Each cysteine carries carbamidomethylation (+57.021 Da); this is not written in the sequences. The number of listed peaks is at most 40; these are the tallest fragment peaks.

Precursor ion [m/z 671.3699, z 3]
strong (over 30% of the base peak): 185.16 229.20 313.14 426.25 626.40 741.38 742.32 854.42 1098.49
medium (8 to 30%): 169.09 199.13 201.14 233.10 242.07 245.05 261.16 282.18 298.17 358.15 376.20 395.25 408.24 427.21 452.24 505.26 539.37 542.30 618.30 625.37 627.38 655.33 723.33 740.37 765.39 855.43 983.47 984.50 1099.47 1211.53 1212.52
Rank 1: ASTPAILFLDEIDSILGAR[+10.0083]
Chance of being right: 99%
Mods: a heavy SILAC label on R19
Molecular formula: C84[13C]6H148N18[15N]4O29
Monoisotopic mass: 2011.0865 Da
Intensity explained: 66%
Backbone bonds with an ion: 10 of 18
Precursor neutral mass: 2011.088 Da
Residues the ladder does not order: A1-F8, G17-A18
Interpreted peaks:
- 185.16: y1
- 242.07: b3-18
- 313.14: y3
- 408.24: y4-18
- 426.25: y4
- 427.21: y4 M+1
- 539.37: y5
- 626.40: y6
- 627.38: y6 M+1
- 723.33: y7-18
- 741.38: y7
- 742.32: y7 M+1
- 854.42: y8
- 855.43: y8 M+1
- 983.47: y9
- 984.50: y9 M+1
- 1098.49: y10
- 1099.47: y10 M+1
- 1211.53: y11
- 1212.52: y11 M+1

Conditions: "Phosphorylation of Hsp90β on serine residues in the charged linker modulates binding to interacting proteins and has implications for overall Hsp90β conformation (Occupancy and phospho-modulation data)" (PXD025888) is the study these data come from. The sample was taken from Homo sapiens. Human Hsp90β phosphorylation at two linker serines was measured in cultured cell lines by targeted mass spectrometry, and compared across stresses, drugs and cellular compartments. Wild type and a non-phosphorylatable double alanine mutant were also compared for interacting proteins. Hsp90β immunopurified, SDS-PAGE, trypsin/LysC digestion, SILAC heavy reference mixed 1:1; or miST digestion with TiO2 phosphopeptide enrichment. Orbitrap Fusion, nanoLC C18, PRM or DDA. What were the spectra measured on? Orbitrap Fusion. Expect fragment mass errors of up to 0.5 m/z.